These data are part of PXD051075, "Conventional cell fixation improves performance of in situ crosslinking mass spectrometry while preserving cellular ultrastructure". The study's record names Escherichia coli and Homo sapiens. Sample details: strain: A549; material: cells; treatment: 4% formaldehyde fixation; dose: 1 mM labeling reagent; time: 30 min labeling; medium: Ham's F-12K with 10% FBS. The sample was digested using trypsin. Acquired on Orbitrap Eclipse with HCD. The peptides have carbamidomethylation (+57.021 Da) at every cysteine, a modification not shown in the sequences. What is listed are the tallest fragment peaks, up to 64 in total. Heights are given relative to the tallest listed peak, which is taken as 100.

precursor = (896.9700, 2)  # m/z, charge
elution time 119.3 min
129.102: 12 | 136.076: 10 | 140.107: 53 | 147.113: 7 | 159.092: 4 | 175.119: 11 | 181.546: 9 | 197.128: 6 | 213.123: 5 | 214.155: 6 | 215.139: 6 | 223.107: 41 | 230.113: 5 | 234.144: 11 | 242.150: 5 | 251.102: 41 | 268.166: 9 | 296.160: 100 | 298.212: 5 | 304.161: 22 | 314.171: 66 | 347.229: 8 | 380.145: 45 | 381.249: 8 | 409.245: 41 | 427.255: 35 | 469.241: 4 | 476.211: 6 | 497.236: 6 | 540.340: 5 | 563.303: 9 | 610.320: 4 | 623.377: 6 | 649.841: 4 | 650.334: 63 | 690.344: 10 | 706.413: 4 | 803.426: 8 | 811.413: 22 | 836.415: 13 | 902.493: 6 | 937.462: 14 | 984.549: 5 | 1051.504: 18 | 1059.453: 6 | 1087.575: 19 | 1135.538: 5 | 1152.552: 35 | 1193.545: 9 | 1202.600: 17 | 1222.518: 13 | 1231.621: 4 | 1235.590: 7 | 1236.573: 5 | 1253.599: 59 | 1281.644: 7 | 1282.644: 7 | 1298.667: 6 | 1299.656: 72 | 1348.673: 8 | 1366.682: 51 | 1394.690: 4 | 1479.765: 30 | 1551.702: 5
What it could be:
#1 EK[+56.0262]ILTTNTWSSELSK (90%)
Mods: propionylation on K2
Share of listed intensity explained: 61%
Backbone bonds with an ion: 12 of 14
Protein match: UDP-glucose 6-dehydrogenase (UGDH, O60701)
Precursor neutral mass: 1791.925 Da
Residues whose order the peaks leave open: E1-K2, S11-E12
Fragment annotation:
129.102 → y1-18
147.113 → y1
159.092 → imm W
197.128 → internal LT-18
215.139 → internal LT
234.144 → y2
296.160 → b2-18
298.212 → internal K[+56.0262]I
314.171 → b2
347.229 → y3
409.245 → b3-18
427.255 → b3
540.340 → b4
563.303 → y5
623.377 → b5-18
650.334 → y6
836.415 → y7
937.462 → y8
1051.504 → y9
1152.552 → y10
1235.590 → y11-18
1236.573 → y11-17
1253.599 → y11
1299.656 → b11-18
1348.673 → y12-18
1366.682 → y12
1479.765 → y13